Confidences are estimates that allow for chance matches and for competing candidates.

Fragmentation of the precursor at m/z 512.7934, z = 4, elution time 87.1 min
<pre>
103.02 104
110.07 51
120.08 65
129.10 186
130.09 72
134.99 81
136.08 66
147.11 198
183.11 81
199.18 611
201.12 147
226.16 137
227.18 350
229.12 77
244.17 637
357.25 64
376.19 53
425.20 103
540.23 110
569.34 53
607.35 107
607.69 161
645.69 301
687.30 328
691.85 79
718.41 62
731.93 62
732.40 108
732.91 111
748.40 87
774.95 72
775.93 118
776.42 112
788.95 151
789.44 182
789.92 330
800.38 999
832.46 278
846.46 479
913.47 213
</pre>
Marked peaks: 147.11 y1; 244.17 y2; 357.25 y3; 607.35 y15+++; 645.69 y16+++; 229.12 b2; 748.40 b12++; 846.46 b14++; 129.10 y1-H2O; 130.09 y1-NH3; 226.16 y2-H2O; 201.12 a2; 607.69 y15+++ isotope
Suggested sequence: LDDMINRPRWVVPVLPK - highly likely, 90%
Modified residues: none
Calculated mass: 2047.1401 Da
Precursor mass error: +2.1 ppm
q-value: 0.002
Order not fixed by the main ion series: D3-V12, P13-V14
Likely co-fragmented peptide: LLLFDYDK (2+), giving 227.18 b2; 425.20 y3; 540.23 y4; 687.30 y5; 800.38 y6; 913.47 y7

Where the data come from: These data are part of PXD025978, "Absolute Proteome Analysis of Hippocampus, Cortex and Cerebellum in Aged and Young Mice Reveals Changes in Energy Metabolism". Source species: Mus musculus. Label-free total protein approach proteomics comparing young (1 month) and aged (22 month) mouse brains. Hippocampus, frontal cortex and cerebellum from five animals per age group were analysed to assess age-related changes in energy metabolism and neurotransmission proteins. Experimental condition: strain: C57BL/10J; extract: SDS lysate, MED FASP LysC and trypsin digest. Digestion protease: trypsin. For these measurements the instrument was Q Exactive HF and fragmentation was done by HCD.